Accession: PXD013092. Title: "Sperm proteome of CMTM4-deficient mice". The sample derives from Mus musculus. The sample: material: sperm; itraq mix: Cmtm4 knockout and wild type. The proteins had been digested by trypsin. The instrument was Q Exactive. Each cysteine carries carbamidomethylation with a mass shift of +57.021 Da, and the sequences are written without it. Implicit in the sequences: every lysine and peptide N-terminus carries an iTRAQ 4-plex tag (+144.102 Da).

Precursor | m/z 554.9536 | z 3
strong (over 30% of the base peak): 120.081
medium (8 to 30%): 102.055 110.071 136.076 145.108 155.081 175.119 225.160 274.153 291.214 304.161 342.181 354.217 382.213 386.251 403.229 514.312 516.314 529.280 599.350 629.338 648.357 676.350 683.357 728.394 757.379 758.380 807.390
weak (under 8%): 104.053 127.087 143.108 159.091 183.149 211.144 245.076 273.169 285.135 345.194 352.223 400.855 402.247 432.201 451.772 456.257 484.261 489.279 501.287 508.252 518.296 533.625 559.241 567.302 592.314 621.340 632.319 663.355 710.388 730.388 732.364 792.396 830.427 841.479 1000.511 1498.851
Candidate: QLQDELEM(+15.99)LVER (0.99)
Modified residues: oxidation on M8
Chemical formula: C67[13C]3H119N18[15N]O25S
Precursor mass error: -1.6 ppm
Bonds covered: 11 of 11
Species: Mus musculus
Order not shown by the fragments: none
What each peak is:
b5	758.380
y1	175.119
b4	629.338
y4	516.314
y5-64	599.350
y6-64	728.394
imm(E)	102.055
b2	386.251
y3	403.229
b3	514.312
y2	304.161
cleaved tag	145.108
y5	663.355
b1	273.169
y6	792.396
y7-64	841.479
imm(M)	104.053
b7	1000.511
parent-64^3	533.625
a5	730.388